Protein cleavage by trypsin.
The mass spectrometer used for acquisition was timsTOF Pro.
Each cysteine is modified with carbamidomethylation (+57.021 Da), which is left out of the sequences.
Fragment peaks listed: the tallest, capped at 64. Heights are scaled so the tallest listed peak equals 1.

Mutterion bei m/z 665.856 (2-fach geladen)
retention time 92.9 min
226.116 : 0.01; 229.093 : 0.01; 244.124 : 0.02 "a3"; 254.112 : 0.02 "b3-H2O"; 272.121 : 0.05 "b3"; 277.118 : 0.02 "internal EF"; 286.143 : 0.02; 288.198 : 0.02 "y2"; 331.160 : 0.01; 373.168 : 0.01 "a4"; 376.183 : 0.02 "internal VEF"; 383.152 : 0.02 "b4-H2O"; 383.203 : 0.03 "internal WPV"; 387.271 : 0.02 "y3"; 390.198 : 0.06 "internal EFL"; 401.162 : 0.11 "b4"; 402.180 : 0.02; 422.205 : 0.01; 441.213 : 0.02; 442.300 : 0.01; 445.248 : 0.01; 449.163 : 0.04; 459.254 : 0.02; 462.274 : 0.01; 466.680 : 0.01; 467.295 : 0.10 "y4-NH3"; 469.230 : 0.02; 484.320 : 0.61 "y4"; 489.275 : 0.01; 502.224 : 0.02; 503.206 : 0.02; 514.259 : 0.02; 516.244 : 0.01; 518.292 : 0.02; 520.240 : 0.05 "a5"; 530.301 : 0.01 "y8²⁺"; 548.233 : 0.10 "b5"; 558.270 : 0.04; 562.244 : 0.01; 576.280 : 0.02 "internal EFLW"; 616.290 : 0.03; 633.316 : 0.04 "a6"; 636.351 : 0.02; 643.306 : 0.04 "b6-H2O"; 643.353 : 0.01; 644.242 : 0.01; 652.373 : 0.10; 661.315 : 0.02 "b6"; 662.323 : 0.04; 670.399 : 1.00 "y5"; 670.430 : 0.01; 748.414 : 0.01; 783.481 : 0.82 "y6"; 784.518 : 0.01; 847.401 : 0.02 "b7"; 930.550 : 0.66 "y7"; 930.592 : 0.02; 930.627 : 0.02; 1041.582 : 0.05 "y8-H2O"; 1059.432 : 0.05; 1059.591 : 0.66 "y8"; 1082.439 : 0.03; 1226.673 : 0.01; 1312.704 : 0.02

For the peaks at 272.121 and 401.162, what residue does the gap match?
The step is 129.041; glutamate (E) has residue mass 129.043 and matches it.

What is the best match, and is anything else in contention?
DGVEFLWPVLR [confident, 99%]

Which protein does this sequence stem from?
Inter-alpha-trypsin inhibitor heavy chain H3-like (LOC116041553, A0A8C9ZUM7, Sander lucioperca), residues 805 to 815; the same sequence is also encoded elsewhere (other genes: 1).

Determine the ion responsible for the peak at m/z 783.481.
The signal at m/z 783.481 corresponds to y6, namely the last 6 residues (LWPVLR), charge 1+.

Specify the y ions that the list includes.
y2, y3, y4, y5, y6, y7 and y8.

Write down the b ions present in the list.
b3, b4, b5, b6 and b7.